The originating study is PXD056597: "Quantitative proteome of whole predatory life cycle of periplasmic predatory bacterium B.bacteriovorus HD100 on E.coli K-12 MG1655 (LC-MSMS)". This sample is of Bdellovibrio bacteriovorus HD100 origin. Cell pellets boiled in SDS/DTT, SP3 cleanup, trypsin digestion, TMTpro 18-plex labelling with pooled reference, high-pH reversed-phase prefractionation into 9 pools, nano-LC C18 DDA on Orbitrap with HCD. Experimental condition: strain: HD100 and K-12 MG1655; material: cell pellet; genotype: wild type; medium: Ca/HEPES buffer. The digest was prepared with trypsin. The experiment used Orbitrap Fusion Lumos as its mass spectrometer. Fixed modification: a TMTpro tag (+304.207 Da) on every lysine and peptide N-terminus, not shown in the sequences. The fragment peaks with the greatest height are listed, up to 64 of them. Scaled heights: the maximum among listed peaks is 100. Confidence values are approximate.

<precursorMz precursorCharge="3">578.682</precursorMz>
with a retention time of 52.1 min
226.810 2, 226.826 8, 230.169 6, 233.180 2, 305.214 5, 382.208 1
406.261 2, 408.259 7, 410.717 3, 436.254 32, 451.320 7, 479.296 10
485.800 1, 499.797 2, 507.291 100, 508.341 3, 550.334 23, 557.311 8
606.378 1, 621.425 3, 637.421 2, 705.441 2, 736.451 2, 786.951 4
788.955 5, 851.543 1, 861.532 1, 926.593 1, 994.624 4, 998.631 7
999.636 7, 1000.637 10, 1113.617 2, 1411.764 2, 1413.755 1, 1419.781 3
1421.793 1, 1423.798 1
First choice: RVGMLHDIGK
Probability: 90%
Other contenders: none in contention
Molecular formula: C64[13C]14H134N18[15N]4O19S; Matched intensity: 12%
Labelled peaks:
305.214 → cleaved tag
451.320 → y1
499.797 → b6++
508.341 → y2
557.311 → b7++
621.425 → y3
736.451 → y4
861.532 → b5
1113.617 → b7